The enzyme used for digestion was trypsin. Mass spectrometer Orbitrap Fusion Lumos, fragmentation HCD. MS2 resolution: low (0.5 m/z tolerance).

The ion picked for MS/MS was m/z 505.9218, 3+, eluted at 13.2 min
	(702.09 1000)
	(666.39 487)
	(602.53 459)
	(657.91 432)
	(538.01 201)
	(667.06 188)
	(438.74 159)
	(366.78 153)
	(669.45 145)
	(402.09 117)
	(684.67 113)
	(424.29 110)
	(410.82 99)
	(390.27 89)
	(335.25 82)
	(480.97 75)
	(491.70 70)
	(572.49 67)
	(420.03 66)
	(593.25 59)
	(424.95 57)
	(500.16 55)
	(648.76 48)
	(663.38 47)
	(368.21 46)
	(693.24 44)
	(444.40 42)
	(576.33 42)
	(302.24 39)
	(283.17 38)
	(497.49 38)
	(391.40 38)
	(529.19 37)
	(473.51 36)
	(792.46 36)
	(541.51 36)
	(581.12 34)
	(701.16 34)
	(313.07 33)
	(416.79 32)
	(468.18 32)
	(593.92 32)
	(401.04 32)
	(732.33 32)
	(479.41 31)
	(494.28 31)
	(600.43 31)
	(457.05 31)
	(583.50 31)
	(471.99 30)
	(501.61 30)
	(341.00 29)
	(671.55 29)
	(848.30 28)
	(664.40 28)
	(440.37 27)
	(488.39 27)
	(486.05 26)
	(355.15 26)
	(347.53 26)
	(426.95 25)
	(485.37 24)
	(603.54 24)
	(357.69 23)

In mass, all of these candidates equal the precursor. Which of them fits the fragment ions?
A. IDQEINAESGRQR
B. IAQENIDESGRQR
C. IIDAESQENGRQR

Result: B, IAQENIDESGRQR. The matched b and y ions number 8 for A, 13 for B and 3 for C.

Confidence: 99%
Fragment annotation:
b6++	335.25
y6++	366.78
y10+++	402.09
y7++ or b4-H2O	424.29
y9++	538.01
y10++	602.53
y11++	666.39
b6	669.45
y12++	702.09
y6	732.33